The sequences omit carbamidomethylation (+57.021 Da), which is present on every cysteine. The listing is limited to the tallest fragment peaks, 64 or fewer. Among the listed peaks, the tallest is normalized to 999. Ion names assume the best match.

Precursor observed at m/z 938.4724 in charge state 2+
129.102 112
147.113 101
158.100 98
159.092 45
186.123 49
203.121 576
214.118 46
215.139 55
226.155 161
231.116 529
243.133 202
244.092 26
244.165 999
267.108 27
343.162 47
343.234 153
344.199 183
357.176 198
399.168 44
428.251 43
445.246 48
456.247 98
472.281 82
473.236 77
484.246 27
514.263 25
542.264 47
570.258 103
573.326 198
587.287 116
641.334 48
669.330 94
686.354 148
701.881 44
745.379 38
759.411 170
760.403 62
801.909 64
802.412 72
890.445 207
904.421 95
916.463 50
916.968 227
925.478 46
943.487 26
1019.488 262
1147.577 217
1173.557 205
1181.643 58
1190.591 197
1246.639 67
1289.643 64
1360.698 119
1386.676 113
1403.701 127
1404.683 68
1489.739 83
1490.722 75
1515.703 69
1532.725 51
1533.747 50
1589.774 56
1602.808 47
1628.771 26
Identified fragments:
y1	147.113
y2	244.165
y3	343.234
y4	472.281
y5	573.326
y6	759.411
y7	890.445
y8	1019.488
y9	1190.591
y10	1289.643
y11	1403.701
y12	1532.725
b2	231.116
b3	344.199
b4	473.236
b5	587.287
b6	686.354
b11	1404.683
y1-H2O	129.102
y2-H2O	226.155
y9-NH3	1173.557
b5-NH3	570.258
b6-NH3	669.330
b12-H2O	1515.703
a2	203.121
a4	445.246
internal-NV-CO	186.123
internal-NV	214.118
internal-LE-CO	215.139
internal-LE	243.133
internal-EN	244.092
internal-ENV	343.162
internal-LEN	357.176
internal-VLEN	456.247
internal-ENVK(+43.01)	514.263
Imm-W	159.092
Ranked matches:
#1 MVLENVK(+43.01)EMWTEVPK | near certain
Chemical formula: C83H134N20O25S2
Calculated monoisotopic mass: 1874.9270 Da
Taxon: Homo sapiens

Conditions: The sample was prepared from Homo sapiens. Recorded for this sample: strain: LoVo. For these spectra the fragmentation method was HCD.